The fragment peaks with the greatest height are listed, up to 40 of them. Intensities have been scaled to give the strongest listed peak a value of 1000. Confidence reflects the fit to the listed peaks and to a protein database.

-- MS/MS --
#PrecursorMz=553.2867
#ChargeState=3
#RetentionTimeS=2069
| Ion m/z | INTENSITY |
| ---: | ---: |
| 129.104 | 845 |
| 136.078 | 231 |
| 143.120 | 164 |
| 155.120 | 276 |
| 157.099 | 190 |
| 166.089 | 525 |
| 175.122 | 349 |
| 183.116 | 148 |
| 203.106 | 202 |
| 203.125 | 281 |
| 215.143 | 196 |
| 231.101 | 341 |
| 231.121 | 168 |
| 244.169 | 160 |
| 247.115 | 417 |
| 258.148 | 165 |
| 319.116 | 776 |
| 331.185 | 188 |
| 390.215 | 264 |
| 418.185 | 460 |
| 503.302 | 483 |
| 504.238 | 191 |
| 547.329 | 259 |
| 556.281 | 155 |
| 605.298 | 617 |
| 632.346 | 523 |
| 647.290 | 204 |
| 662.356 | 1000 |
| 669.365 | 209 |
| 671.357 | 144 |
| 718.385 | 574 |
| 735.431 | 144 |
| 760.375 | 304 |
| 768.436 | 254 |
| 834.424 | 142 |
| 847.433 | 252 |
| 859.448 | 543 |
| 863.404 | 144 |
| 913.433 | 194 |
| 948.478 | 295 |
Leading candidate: KAMPAQGDNLELTNR [high, 90%]
Modifications: none; Formula: C68H116N22O24S; Matched intensity: 17%; From protein: Transcription termination factor Rho (rho, A0A2X0QN42); Location: 402-416; Taxon: Brochothrix thermosphacta; Precursor neutral mass: 1656.838 Da; Residues whose order the peaks leave open: K1-M3, P4-N9, T13-N14
Peak labels: 632.346 [y5] | 503.302 [y4] | 175.122 [y1] | 390.215 [y3] | 913.433 [b9] | 331.185 [b3] | 183.116 [b2-NH3]
Looks chimeric with: GVTELTAEER (2+), giving 157.099 [b2] | 258.148 [b3] | 605.298 [y5] | 718.385 [y6] | 847.433 [y7] | 948.478 [y8]

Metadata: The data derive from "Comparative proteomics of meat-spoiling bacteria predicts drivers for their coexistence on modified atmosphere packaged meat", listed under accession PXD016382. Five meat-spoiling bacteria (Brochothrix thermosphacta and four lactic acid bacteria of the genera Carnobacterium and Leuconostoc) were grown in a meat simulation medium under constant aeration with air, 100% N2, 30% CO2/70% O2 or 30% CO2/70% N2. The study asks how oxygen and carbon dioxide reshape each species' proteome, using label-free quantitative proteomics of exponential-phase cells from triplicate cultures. Recorded for this sample: material: bacterial cells; medium: meat simulation medium; time: exponential growth phase. Proteins were digested with trypsin. Mass spectrometer: Q Exactive HF-X. Fragmentation method: HCD.